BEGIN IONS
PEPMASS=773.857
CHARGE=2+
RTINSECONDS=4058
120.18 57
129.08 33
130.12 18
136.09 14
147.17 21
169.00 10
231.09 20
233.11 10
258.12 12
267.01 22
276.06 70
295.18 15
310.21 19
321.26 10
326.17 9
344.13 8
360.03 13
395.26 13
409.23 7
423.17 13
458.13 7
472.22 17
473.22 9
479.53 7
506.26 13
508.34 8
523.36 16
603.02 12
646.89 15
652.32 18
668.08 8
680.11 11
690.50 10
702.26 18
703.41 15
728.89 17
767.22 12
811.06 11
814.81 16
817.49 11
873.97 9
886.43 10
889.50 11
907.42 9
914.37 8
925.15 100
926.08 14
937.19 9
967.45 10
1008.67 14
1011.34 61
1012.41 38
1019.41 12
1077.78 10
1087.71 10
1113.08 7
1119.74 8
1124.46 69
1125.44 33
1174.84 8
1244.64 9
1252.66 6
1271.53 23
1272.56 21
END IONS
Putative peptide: GAFFLDEDENVYK
Confidence: secure
Formula: C71H99N15O24
Intensity explained: 49%
Bond coverage: 10 of 12
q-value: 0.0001
From protein: Mfap1-prov protein (mfap1.L, Q7ZY03)
Explained peaks: b3 276.06; y9 1124.46; y8 1011.34; F immonium 120.18; y8 M+1 1012.41; y9 M+1 1125.44; b2 129.08; y10 1271.53; y1 147.17; y10 M+1 1272.56; y2 310.21; y5 652.32; y4 523.36; Y immonium 136.09; a4 395.26; y4-NH3 or y8^2+ 506.26; b4 423.17; y6 767.22; b3-H2O 258.12; a5 508.34; y3 409.23

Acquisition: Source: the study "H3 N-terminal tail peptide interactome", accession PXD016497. The sample under study is from Xenopus laevis. Recorded for this sample: material: egg extract; extract: biotinylated H3.3 N-terminal tail peptide pull-down, streptavidin beads. The peptides come from proteins digested with trypsin. Instrument = Orbitrap Fusion; fragmentation = HCD. MS2 resolution: low (0.5 m/z tolerance).